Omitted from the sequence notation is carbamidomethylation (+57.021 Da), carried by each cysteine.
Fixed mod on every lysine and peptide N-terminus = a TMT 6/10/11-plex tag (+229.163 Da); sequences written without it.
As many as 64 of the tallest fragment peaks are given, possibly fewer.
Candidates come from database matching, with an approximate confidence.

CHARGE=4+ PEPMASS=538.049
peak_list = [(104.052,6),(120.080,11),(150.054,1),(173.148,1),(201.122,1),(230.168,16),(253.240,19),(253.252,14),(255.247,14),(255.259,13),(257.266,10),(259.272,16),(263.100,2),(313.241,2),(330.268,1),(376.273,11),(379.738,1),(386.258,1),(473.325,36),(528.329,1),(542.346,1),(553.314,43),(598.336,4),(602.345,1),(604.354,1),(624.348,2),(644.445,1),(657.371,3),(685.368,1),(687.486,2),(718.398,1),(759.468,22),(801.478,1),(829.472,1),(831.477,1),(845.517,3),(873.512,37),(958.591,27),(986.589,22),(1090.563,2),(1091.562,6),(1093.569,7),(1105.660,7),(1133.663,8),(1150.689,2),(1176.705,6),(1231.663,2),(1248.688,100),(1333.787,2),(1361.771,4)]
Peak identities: 376.27 -> y1+ +K, 473.33 -> y2+ +P, 657.37 -> y4+ +SN[-17.0265], 644.45 -> b2+ +GK, 759.47 -> b3+ +D, 873.51 -> b4+ +N, 986.59 -> b5+ +L, 1133.66 -> b6+ +F, 1248.69 -> b7+ +D, 1361.77 -> b8+ +L, 553.31 -> y3-NH3+, 1231.66 -> b7-NH3+, 845.52 -> a4+, 263.10 -> FD internal, 104.05 -> imm(M), 120.08 -> imm(F), 230.17 -> intact tag
Hits:
1. GKDNLFDLMSN[-17.0265]PK (prob. 75%)
Observed mass: 2148.167 Da

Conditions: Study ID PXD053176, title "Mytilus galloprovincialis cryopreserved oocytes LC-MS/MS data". The sample was taken from Mytilus galloprovincialis. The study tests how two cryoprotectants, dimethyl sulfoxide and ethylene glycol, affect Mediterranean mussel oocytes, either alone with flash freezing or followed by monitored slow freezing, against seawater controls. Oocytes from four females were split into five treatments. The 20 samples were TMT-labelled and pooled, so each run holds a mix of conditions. Sample conditions: material: oocytes; multiplexed conditions: seawater control, DMSO 1.5 M, ethylene glycol 1.5 M, each cryoprotectant with flash freezing or monitored slow freezing; fraction: 7. Proteins were digested with trypsin. The peptides were measured on LTQ Orbitrap Elite.